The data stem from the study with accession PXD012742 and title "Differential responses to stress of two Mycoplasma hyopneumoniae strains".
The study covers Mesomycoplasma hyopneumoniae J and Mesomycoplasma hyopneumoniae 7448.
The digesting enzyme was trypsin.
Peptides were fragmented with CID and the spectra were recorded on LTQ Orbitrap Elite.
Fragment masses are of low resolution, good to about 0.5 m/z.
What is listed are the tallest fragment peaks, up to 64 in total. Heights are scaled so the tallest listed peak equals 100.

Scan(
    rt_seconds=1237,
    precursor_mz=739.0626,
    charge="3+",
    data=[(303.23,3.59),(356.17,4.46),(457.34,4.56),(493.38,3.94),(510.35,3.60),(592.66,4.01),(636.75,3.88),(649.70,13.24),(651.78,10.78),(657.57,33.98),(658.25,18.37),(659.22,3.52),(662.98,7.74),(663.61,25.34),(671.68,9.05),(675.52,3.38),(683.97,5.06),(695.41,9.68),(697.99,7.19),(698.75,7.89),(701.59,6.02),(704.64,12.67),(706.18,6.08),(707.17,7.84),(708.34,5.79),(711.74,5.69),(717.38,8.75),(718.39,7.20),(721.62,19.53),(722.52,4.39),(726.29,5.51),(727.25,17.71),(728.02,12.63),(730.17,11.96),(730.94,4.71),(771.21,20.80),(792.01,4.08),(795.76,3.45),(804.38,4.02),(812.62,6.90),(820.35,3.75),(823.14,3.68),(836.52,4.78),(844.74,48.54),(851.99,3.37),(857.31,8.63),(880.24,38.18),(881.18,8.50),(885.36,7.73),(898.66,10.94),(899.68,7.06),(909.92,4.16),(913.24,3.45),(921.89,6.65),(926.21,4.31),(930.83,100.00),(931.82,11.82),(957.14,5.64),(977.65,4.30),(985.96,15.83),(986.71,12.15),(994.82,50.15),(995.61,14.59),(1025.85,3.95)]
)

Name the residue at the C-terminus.
It is lysine (K).

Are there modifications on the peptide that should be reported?
Yes, the following: oxidation on M6.

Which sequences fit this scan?
NLQTAM(ox)AGDNAGVLLRGVDRK
ID confidence: 0.99

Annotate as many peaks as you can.
303.23: y2
356.17: b3
457.34: b4
510.35: b5-H2O
649.70: y12(2+)
658.25: b6-NH3
659.22: b6-NH3 isotope
663.61: y19(3+)
771.21: y15(2+)
844.74: y16(2+)
880.24: y17(2+)
930.83: y18(2+)
957.14: b19(2+)
994.82: y19(2+)

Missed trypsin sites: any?
The peptide has 2, after R16 and R20.

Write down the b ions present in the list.
b3, b4 and b19.